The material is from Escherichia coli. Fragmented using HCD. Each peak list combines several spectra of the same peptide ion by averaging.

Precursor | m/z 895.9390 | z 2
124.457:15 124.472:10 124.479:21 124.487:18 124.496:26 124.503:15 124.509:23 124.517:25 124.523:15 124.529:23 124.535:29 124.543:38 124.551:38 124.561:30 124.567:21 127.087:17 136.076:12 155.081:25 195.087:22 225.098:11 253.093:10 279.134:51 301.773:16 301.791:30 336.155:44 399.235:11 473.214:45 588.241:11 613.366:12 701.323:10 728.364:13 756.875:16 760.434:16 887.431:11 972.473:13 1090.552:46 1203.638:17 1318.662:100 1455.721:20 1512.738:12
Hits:
- RIETLFTNDLDHGPY 99%
PTMs: none
Formula: C80H119N21O26
Calculated mass: 1789.8635 Da
Explained intensity: 57%
Bonds covered: 8 of 14
Taxon: Escherichia coli
Stretches of unproven order: R1-E3, T4-L5, T7-D9, P14-Y15
Assignments:
124.457 15 unassigned
124.472 10 unassigned
124.479 21 unassigned
124.487 18 unassigned
124.496 26 unassigned
124.503 15 unassigned
124.509 23 unassigned
124.517 25 unassigned
124.523 15 unassigned
124.529 23 unassigned
124.535 29 unassigned
124.543 38 unassigned
124.551 38 unassigned
124.561 30 unassigned
124.567 21 unassigned
127.087 17 internal-GP-CO
136.076 12 imm(Y)
155.081 25 internal-GP
195.087 22 internal-HG
225.098 11 internal-DH-CO
253.093 10 internal-DH
279.134 51 y2
301.773 16 unassigned
301.791 30 unassigned
336.155 44 y3
399.235 11 b3
473.214 45 y4
588.241 11 y5
613.366 12 b5
701.323 10 y6
728.364 13 b12²⁺
756.875 16 b13²⁺
760.434 16 b6
887.431 11 precursor-NH3²⁺
972.473 13 unassigned
1090.552 46 b9
1203.638 17 b10
1318.662 100 b11
1455.721 20 b12
1512.738 12 b13